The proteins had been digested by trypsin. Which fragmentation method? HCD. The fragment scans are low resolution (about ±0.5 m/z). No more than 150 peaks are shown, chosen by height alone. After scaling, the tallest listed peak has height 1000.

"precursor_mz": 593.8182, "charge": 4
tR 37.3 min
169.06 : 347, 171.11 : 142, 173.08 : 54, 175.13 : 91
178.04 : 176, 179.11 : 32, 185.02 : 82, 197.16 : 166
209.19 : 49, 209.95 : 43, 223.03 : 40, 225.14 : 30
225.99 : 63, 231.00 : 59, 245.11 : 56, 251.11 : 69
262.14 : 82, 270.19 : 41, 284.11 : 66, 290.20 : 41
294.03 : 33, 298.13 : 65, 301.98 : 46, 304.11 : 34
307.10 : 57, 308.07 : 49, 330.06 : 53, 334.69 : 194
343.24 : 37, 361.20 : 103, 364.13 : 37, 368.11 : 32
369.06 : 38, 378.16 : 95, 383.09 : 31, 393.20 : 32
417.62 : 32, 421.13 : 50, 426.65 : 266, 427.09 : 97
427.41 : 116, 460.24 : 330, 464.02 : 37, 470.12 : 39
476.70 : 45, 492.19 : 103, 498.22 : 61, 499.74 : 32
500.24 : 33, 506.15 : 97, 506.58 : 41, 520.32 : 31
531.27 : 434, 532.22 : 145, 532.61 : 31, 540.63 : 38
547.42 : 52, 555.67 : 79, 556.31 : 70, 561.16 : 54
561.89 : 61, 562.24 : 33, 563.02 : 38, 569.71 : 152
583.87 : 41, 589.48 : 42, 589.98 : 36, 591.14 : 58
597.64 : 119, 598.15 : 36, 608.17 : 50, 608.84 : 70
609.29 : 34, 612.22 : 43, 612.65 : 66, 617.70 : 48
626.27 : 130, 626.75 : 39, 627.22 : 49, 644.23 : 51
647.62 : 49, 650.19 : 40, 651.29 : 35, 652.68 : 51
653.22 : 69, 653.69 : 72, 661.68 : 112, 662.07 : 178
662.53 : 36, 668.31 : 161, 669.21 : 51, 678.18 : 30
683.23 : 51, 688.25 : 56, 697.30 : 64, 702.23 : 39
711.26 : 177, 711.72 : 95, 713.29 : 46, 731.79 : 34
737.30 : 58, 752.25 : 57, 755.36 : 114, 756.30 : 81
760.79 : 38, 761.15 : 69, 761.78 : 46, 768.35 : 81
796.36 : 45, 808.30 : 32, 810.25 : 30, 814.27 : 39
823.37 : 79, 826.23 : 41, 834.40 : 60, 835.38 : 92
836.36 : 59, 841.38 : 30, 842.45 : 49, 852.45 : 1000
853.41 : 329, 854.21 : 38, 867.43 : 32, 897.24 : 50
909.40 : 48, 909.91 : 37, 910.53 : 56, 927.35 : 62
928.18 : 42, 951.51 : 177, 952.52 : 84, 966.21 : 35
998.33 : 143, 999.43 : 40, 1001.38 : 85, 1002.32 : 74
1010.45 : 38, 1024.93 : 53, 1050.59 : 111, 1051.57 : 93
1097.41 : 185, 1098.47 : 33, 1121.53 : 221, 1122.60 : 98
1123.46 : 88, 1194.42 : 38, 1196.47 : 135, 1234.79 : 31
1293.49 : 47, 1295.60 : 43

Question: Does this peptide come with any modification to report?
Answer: Yes, the following: carbamidomethylation on C9.

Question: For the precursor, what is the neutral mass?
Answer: By the relation M = (m/z − 1.00728) × 4, M is 2371.244 Da.

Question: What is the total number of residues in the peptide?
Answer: It has 22 residues.

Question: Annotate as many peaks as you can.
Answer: [(852.45, "y8"), (531.27, "y5"), (460.24, "y4"), (853.41, "y8 13C"), (426.65, "y8++"), (1121.53, "y11"), (334.69, "y6++"), (662.07, "b12++"), (711.26, "b13++"), (951.51, "y9"), (668.31, "y6"), (569.71, "b10++"), (532.22, "y5 13C"), (626.27, "b6 or b11++"), (755.36, "y7"), (1050.59, "y10"), (361.20, "y3"), (378.16, "y7++ or b7++"), (1051.57, "y10 13C"), (835.38, "y8-NH3"), (175.13, "y1"), (1001.38, "b9"), (952.52, "y9 13C"), (262.14, "y2"), (823.37, "b8-H2O"), (834.40, "y8-H2O"), (836.36, "y8-NH3 13C"), (669.21, "y6 13C"), (841.38, "b8")]

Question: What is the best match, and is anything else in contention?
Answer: KPVTEAQSC(cam)HLAVVPSHAVVSR
Confidence: confident

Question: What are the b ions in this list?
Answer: b8, b9, b10, b12 and b13.

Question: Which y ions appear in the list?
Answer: y1, y2, y3, y4, y5, y6, y7, y8, y9, y10 and y11.

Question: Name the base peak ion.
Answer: The ion observed at m/z 852.45 is y8. It represents the last 8 residues (PSHAVVSR), charge 1+.